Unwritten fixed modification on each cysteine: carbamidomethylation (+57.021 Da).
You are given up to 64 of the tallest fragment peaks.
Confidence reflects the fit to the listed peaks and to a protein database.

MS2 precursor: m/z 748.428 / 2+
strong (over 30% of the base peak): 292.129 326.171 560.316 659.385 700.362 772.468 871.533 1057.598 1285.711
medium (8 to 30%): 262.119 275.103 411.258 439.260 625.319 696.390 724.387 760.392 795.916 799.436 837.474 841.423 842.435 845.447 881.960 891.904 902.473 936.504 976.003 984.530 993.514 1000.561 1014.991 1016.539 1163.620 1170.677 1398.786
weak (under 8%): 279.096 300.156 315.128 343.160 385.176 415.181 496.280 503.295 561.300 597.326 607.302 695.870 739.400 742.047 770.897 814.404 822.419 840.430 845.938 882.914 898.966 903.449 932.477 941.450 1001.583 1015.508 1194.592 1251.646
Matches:
  PLDLGEVIVGGTVAR (prob. 0.99)
Modified residues: none
Share of listed intensity explained: 59%
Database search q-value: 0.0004
Protein: NADP-dependent oxidoreductase (BHS09_15350, A0AAE6KSE3)
Position in protein: 71-85
Protein's organism: Myxococcus xanthus
Neutral mass: 1494.841 Da
Stretches of unproven order: G11-R15
Fragment ions:
503.295  y5
560.316  y6
659.385  y7
772.468  y8
871.533  y9
1000.561  y10
1057.598  y11
1170.677  y12
1285.711  y13
1398.786  y14
326.171  b3
439.260  b4
496.280  b5
625.319  b6
724.387  b7
837.474  b8
607.302  b6-H2O
411.258  a4
597.326  a6
696.390  a7
300.156  internal LGE
415.181  internal DLGE

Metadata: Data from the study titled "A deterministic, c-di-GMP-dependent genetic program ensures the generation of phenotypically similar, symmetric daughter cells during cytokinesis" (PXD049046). Origin (species): Myxococcus xanthus. Experimental condition: material: cells; treatment: biotin 100 µM and cephalexin 35 µg/ml; time: 4 h; medium: 1% CTT liquid medium; extract: streptavidin enrichment of biotinylated proteins, on-bead tryptic digest. Protease for the digest: trypsin. Precursors were fragmented using HCD; instrument: Orbitrap Exploris 480.